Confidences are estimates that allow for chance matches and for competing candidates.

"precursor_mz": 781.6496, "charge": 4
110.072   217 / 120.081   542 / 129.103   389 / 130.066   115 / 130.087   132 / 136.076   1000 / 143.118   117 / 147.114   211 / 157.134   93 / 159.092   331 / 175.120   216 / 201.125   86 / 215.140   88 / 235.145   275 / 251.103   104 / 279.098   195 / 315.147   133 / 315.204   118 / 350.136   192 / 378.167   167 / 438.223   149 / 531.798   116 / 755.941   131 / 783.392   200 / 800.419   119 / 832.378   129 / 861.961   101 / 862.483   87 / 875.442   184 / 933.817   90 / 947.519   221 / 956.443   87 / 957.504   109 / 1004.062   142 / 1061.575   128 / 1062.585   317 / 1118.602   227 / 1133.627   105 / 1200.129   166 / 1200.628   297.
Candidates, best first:
1) VYDYALYNDLGNPDLREDLARPVLGGSK (confidence 90%)
Modified residues: none | Elemental formula: C139H215N37O45 | Intensity explained: 49%
Fragment ions: [(129.103, "y1-18"), (130.087, "y1-17"), (136.076, "immonium Y"), (147.114, "y1"), (235.145, "a2"), (350.136, "internal DYA"), (378.167, "b3"), (755.941, "y14^2"), (800.419, "y22^3"), (947.519, "y18^2"), (1004.062, "y19^2"), (1061.575, "y20^2"), (1118.602, "y21^2"), (1200.129, "y22^2"), (1200.628, "y22^2 isotope")]

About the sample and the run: Peptides were generated by digestion with trypsin. The spectra were recorded with HCD fragmentation.